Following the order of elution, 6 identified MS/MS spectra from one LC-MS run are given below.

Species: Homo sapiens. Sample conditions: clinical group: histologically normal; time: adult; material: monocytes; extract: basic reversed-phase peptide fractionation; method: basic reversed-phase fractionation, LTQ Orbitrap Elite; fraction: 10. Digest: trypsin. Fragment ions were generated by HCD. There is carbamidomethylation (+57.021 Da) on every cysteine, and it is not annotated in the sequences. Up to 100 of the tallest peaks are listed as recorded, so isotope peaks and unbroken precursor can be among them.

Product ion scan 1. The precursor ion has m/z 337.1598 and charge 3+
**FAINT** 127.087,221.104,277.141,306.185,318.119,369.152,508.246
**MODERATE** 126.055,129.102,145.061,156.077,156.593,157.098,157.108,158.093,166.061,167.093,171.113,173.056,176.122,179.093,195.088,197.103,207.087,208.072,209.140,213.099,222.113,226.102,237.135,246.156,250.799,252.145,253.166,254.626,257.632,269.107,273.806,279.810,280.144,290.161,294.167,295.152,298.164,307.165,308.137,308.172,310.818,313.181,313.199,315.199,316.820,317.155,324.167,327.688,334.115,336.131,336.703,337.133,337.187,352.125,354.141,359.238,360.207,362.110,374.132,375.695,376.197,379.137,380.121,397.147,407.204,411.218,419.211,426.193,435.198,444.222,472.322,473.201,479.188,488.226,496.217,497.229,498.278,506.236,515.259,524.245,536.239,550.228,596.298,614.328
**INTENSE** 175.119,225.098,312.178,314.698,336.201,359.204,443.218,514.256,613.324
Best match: (carb)-ESHVAMHR
Estimated probability: 99%
Other candidates: none found
Mods: carbamylation on the N-terminus
Organism: Homo sapiens
Stretches of unproven order: none
Interpreted peaks: 175.119 -> y1+, 514.256 -> y4+, 312.178 -> y2+, 225.098 -> SH internal, 613.324 -> y5+, 443.218 -> y3+, 250.799 -> y6+++, 145.061 -> a1+, 324.167 -> SHV internal, 375.695 -> y6++, 614.328 -> y5+ isotope, 156.593 -> y2++, 197.103 -> SH-CO internal, 295.152 -> y2-NH3+, 515.259 -> y4+ isotope, 173.056 -> b1+, 209.140 -> HV-CO internal, 397.147 -> b3+, 497.229 -> y4-NH3+, 279.810 -> y7+++, 237.135 -> HV internal, 294.167 -> y2-H2O+, 158.093 -> y1-NH3+, 257.632 -> y4++, 307.165 -> y5++, 496.217 -> b4+, 222.113 -> y3++, 226.102 -> SH internal isotope, 176.122 -> y1+ isotope, 269.107 -> MH internal, 207.087 -> SH-H2O internal, 157.108 -> y1-H2O+, 313.181 -> y2+ isotope, 419.211 -> y7++, 426.193 -> y3-NH3+, 596.298 -> y5-NH3+, 444.222 -> y3+ isotope, 280.144 -> y7+++ isotope, 171.113 -> VA internal, 308.172 -> HVA internal, 376.197 -> y6++ isotope, 379.137 -> b3-H2O+, 369.152 -> a3+

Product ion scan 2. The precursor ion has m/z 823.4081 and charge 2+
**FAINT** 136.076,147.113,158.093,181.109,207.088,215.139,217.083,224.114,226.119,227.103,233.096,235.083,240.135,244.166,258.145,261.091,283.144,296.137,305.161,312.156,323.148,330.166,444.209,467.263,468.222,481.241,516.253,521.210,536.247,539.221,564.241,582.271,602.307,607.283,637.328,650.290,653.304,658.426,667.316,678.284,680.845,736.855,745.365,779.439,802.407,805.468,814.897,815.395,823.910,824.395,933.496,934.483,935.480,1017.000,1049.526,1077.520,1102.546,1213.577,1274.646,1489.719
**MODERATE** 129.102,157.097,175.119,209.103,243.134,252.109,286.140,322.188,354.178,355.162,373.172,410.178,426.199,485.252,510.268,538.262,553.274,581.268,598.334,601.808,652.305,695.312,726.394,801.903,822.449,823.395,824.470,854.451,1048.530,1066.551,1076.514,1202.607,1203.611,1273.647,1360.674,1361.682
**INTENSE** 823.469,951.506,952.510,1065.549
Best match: (carb)-LESAHNPQQIYFR
Estimated probability: 99%
Other candidates: none found
Mods: carbamylation on the N-terminus
Organism: Homo sapiens
Stretches of unproven order: none
Interpreted peaks: 951.506 -> y7+, 1065.549 -> y8+, 952.510 -> y7+ isotope, 1066.551 -> y8+ isotope, 1202.607 -> y9+, 252.109 -> HN internal, 175.119 -> y1+, 129.102 -> a1+, 355.162 -> b3-H2O+, 157.097 -> b1+, 581.268 -> b5+, 426.199 -> b4-H2O+, 695.312 -> b6+, 1203.611 -> y9+ isotope, 485.252 -> y3+, 286.140 -> b2+, 601.808 -> y9++, 373.172 -> b3+, 553.274 -> a5+, 726.394 -> y5+, 1273.647 -> y10+, 598.334 -> y4+, 209.103 -> AH internal, 410.178 -> SAHN internal, 1048.530 -> y8-NH3+, 322.188 -> y2+, 1360.674 -> y11+, 354.178 -> PQQ internal, 1361.682 -> y11+ isotope, 854.451 -> y6+, 934.483 -> y7-NH3+, 602.307 -> y9++ isotope, 468.222 -> y3-NH3+, 815.395 -> prec-NH3++ isotope, 814.897 -> prec-NH3++, 467.263 -> PQQI internal, 305.161 -> y2-NH3+, 680.845 -> y11++, 136.076 -> imm. Y, 678.284 -> b6-NH3+, 296.137 -> SAH internal, 323.148 -> AHN internal, 224.114 -> HN-CO internal, 181.109 -> AH-CO internal, 582.271 -> b5+ isotope, 637.328 -> y10++, 444.209 -> b4+, 1049.526 -> y8-NH3+ isotope, 258.145 -> a2+, 1274.646 -> y10+ isotope, 935.480 -> y7-NH3+ isotope, 158.093 -> y1-NH3+, 745.365 -> y12++, 736.855 -> y12-NH3++, 1489.719 -> y12+, 217.083 -> ES internal, 226.119 -> PQ internal, 667.316 -> a6+

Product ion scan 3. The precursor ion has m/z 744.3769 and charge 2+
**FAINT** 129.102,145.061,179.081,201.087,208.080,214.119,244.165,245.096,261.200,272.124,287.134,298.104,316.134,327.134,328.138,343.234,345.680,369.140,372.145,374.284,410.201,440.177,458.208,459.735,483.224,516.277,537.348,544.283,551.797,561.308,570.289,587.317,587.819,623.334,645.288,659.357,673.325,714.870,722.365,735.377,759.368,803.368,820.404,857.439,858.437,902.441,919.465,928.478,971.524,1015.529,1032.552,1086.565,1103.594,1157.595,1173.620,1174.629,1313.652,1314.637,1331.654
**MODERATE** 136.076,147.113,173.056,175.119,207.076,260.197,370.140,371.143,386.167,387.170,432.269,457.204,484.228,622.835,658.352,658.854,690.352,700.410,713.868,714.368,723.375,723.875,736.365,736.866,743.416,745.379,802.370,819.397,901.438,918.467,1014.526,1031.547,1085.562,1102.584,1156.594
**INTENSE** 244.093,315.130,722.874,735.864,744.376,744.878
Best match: (carb)-EAAAALVEEETRR
Estimated probability: 99%
Other candidates: none found
Mods: carbamylation on the N-terminus
Organism: Homo sapiens
Stretches of unproven order: T11-R12
Interpreted peaks: 744.376 -> prec++, 744.878 -> prec++ isotope, 735.864 -> prec-NH3++, 315.130 -> b3+, 244.093 -> b2+, 386.167 -> b4+, 736.365 -> prec-NH3++ isotope, 745.379 -> prec++ 2nd isotope, 457.204 -> b5+, 658.352 -> y12++, 175.119 -> y1+, 173.056 -> b1+, 901.438 -> y7-NH3+, 658.854 -> y12++ isotope, 802.370 -> y6-NH3+, 918.467 -> y7+, 1014.526 -> y8-NH3+, 1085.562 -> y9-NH3+, 1156.594 -> y10-NH3+, 819.397 -> y6+, 1031.547 -> y8+, 736.866 -> prec-NH3++ 2nd isotope, 1102.584 -> y9+, 387.170 -> b4+ isotope, 622.835 -> y11++, 432.269 -> y3+, 690.352 -> y5+, 516.277 -> y8++, 902.441 -> y7-NH3+ isotope, 214.119 -> AAA internal, 673.325 -> y5-NH3+, 570.289 -> b6+, 1032.552 -> y8+ isotope, 458.208 -> b5+ isotope, 587.819 -> y10++ isotope, 1173.620 -> y10+, 1015.529 -> y8-NH3+ isotope, 587.317 -> y10++, 623.334 -> y11++ isotope, 561.308 -> y4+, 1086.565 -> y9-NH3+ isotope, 551.797 -> y9++, 1157.595 -> y10-NH3+ isotope, 1174.629 -> y10+ isotope, 145.061 -> a1+, 803.368 -> y6-NH3+ isotope, 316.134 -> b3+ isotope, 659.357 -> y12++ 2nd isotope, 1103.594 -> y9+ isotope, 544.283 -> y4-NH3+, 919.465 -> y7+ isotope, 245.096 -> b2+ isotope, 459.735 -> y7++, 735.377 -> prec-H2O++, 820.404 -> y6+ isotope, 287.134 -> a3+, 410.201 -> y6++

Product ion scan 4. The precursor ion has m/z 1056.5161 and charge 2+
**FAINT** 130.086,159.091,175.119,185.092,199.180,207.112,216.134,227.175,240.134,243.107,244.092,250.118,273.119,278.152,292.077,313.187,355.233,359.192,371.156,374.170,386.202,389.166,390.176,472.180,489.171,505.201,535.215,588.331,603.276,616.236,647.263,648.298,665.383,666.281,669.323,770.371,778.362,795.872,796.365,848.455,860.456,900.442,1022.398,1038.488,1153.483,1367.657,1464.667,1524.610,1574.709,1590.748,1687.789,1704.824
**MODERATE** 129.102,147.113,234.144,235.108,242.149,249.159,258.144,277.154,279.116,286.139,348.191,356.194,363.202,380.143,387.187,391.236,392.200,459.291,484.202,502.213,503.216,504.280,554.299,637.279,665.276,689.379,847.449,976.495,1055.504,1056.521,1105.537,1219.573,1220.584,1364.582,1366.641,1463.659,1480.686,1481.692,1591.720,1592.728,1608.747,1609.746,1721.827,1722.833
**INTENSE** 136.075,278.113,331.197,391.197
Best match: (carb)-AYLLQNFNEEGTTEKPSK
Estimated probability: 99%
Other candidates: none found
Mods: carbamylation on the N-terminus
Organism: Homo sapiens
Stretches of unproven order: A1-Y2, G11-T12
Interpreted peaks: 278.113 -> b2+, 391.197 -> b3+, 136.075 -> imm. Y, 331.197 -> y3+, 1480.686 -> y13+, 459.291 -> y4+, 1608.747 -> y14+, 258.144 -> EK internal, 504.280 -> b4+, 1219.573 -> y11+, 1591.720 -> y14-NH3+, 129.102 -> y1-H2O+, 1721.827 -> y15+, 847.449 -> y8+, 363.202 -> a3+, 1366.641 -> y12+, 1481.692 -> y13+ isotope, 277.154 -> YL internal, 976.495 -> y9+, 689.379 -> y6+, 392.200 -> b3+ isotope, 1592.728 -> y14-NH3+ isotope, 1105.537 -> y10+, 279.116 -> b2+ isotope, 1463.659 -> y13-NH3+, 1609.746 -> y14+ isotope, 249.159 -> YL-CO internal, 1220.584 -> y11+ isotope, 147.113 -> y1+, 234.144 -> y2+, 1722.833 -> y15+ isotope, 242.149 -> LQ internal, 356.194 -> LQN internal, 1464.667 -> y13-NH3+ isotope, 243.107 -> QN internal, 795.872 -> y14-H2O++, 588.331 -> y5+, 390.176 -> QNF internal, 313.187 -> y3-H2O+, 240.134 -> EK-H2O internal, 227.175 -> LL internal, 185.092 -> PS internal, 1590.748 -> y14-H2O+, 848.455 -> y8+ isotope, 250.118 -> a2+, 199.180 -> LL-CO internal, 359.192 -> TEK internal, 355.233 -> LLQ internal, 216.134 -> y2-H2O+, 505.201 -> NFNE internal, 244.092 -> NE internal, 389.166 -> EGTT internal, 130.086 -> y1-NH3+

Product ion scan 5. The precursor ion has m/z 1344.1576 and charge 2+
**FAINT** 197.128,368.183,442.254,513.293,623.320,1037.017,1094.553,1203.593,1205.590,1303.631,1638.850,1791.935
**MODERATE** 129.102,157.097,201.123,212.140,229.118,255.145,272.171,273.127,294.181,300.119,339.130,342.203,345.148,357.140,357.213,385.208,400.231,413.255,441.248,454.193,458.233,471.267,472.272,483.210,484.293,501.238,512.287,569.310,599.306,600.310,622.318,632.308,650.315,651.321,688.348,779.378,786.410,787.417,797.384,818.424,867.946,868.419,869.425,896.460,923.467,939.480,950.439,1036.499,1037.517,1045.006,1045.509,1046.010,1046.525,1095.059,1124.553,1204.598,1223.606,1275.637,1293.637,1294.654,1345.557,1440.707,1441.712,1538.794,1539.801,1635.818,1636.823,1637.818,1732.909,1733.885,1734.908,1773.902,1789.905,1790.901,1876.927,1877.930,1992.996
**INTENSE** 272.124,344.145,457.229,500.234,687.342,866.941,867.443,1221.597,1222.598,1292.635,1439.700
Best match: (carb)-LDLDVPDSGPPVFAPSNHVSEAQPR
Estimated probability: 99%
Other candidates: none found
Mods: carbamylation on the N-terminus
Organism: Homo sapiens
Stretches of unproven order: P6-D7, P11-V12, P24-R25
Interpreted peaks: 1221.597 -> y11+, 500.234 -> b4+, 1222.598 -> y11+ isotope, 866.941 -> y16++, 344.145 -> DLD internal, 1439.700 -> y13+, 867.443 -> y16++ isotope, 1292.635 -> y12+, 272.124 -> b2+, 687.342 -> y6+, 1440.707 -> y13+ isotope, 385.208 -> b3+, 1293.637 -> y12+ isotope, 1636.823 -> y15+ isotope, 1045.509 -> y20++ isotope, 272.171 -> y2+, 1635.818 -> y15+, 471.267 -> y4+, 157.097 -> b1+, 229.118 -> DL internal, 1045.006 -> y20++, 1223.606 -> y11+ 2nd isotope, 923.467 -> y8+, 786.410 -> y7+, 357.140 -> PDSG internal, 512.287 -> PPVFA internal, 1877.930 -> y18+ isotope, 1046.010 -> y20++ 2nd isotope, 1789.905 -> y17+, 1790.901 -> y17+ isotope, 294.181 -> PPV internal, 357.213 -> a3+, 867.946 -> y16++ 2nd isotope, 441.248 -> PPVF internal, 1876.927 -> y18+, 501.238 -> b4+ isotope, 129.102 -> a1+, 1441.712 -> y13+ 2nd isotope, 454.193 -> PDSGP internal, 600.310 -> y5+, 1036.499 -> y20-NH3++, 1637.818 -> y15+ 2nd isotope, 400.231 -> y3+, 688.348 -> y6+ isotope, 345.148 -> DLD internal isotope, 787.417 -> y7+ isotope, 599.306 -> b5+, 1037.517 -> y9+, 1124.553 -> y10+, 201.123 -> DL-CO internal, 300.119 -> PDS internal, 472.272 -> y4+ isotope, 255.145 -> y2-NH3+, 273.127 -> b2+ isotope, 513.293 -> PPVFA internal isotope, 442.254 -> PPVF internal isotope, 1203.593 -> y11-H2O+, 197.128 -> VP internal

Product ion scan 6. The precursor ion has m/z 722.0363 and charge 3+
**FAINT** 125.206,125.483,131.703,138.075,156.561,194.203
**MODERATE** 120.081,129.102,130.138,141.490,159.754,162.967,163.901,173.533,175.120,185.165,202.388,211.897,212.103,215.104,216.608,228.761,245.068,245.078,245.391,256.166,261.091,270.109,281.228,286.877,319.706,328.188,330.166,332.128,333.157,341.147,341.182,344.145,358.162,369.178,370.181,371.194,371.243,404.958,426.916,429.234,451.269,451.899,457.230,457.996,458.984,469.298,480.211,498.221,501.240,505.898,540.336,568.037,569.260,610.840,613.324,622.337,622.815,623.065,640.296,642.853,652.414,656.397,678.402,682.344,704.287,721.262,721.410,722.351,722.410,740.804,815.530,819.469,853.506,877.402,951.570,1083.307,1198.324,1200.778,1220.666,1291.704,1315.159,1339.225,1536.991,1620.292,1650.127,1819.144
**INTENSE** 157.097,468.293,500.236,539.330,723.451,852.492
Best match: (carb)-LVDELMEAPGDVEALAPPVR
Estimated probability: 99%
Other candidates: none found
Mods: carbamylation on the N-terminus
Organism: Homo sapiens
Stretches of unproven order: M6-E7, P9-D11, E13-A14, P18-V19
Interpreted peaks: 468.293 -> y4+, 539.330 -> y5+, 500.236 -> b4+, 157.097 -> b1+, 852.492 -> y8+, 270.109 -> PGD internal, 129.102 -> a1+, 371.194 -> b3+, 1220.666 -> y12+, 256.166 -> b2+, 652.414 -> y6+, 344.145 -> VDE internal, 451.269 -> y4-NH3+, 613.324 -> b5+, 498.221 -> PGDVE internal, 245.078 -> DE internal, 369.178 -> PGDV internal, 358.162 -> DEL internal, 469.298 -> y4+ isotope, 610.840 -> y12++, 332.128 -> MEA internal, 540.336 -> y5+ isotope, 261.091 -> ME internal, 371.243 -> y3+, 341.147 -> APGD internal, 501.240 -> b4+ isotope, 569.260 -> PGDVEA internal, 951.570 -> y9+, 175.120 -> y1+, 457.230 -> VDEL internal, 370.181 -> PGDV internal isotope, 215.104 -> VD internal, 1291.704 -> y13+